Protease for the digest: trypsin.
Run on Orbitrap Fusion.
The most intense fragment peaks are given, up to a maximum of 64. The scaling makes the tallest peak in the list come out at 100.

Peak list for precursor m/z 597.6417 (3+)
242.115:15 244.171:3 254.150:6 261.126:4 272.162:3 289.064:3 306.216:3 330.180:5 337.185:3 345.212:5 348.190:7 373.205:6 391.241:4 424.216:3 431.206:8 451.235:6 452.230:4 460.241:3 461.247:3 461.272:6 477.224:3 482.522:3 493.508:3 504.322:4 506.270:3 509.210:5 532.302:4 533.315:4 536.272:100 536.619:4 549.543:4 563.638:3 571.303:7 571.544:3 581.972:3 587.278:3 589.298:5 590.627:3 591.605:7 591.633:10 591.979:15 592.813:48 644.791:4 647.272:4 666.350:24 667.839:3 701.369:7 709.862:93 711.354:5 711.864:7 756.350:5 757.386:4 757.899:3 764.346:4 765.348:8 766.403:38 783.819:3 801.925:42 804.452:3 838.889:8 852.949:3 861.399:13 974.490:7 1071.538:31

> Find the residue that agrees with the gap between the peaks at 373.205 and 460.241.
The two peaks differ by 87.036; this matches serine (S), residue mass 87.032.

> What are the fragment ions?
242.12 -> b3-H2O; 330.18 -> int. LSF-H2O; 345.21 -> a4; 348.19 -> int. LSF; 373.21 -> b4; 431.21 -> y6²⁺; 451.24 -> y3; 460.24 -> b5; 461.27 -> int. LSFL; 536.27 -> y8²⁺; 589.30 -> b6-H2O; 591.63 -> parent-H2O³⁺; 591.98 -> parent-NH3³⁺; 592.81 -> y9²⁺; 666.35 -> y10²⁺; 701.37 -> y5; 709.86 -> y11²⁺; 757.90 -> y12-NH3²⁺; 766.40 -> y12²⁺; 801.93 -> y13²⁺; 861.40 -> y6; 974.49 -> y7; 1071.54 -> y8

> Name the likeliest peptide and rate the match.
1) STALSFLPIC(cam)HIFER - fairly high

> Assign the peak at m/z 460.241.
The signal at m/z 460.241 is annotated b5: the first 5 residues (STALS), charge 1+.

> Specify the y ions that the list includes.
y3, y5, y6, y7, y8, y9, y10, y11, y12 and y13.